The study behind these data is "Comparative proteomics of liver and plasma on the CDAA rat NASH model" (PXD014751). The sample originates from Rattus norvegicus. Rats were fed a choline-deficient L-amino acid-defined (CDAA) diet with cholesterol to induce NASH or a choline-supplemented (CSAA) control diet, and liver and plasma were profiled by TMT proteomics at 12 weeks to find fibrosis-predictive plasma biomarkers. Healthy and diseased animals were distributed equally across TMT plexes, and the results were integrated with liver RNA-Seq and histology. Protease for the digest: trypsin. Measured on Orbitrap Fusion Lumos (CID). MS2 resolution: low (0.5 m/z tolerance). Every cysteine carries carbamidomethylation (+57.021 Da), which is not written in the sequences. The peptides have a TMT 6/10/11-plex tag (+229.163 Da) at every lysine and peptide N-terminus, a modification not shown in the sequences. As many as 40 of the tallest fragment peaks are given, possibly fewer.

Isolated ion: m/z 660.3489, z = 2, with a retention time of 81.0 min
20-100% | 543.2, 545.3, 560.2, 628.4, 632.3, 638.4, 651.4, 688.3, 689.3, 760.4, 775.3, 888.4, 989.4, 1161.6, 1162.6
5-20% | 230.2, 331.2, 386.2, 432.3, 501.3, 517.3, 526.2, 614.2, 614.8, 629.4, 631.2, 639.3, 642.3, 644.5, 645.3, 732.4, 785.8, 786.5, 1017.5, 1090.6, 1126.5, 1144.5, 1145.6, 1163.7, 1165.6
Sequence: TTLSGAPCQR
Assignment confidence: 99%
Modifications: only the fixed ones; Formula: C51[13C]4H95N16[15N]O18S; Calculated monoisotopic mass: 1318.6866 Da; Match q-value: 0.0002; Organism: Rattus norvegicus; Observed mass: 1318.683 Da; Order not shown by the fragments: P7-C8
Fragment ions: 560.2 = y4; 631.2 = y5; 688.3 = y6; 775.3 = y7; 888.4 = y8; 989.4 = y9; 331.2 = b1; 432.3 = b2; 545.3 = b3; 632.3 = b4; 760.4 = b6; 1017.5 = b8; 1145.6 = b9; 543.2 = y4-NH3; 517.3 = a3; 732.4 = a6; 651.4 = p-H2O++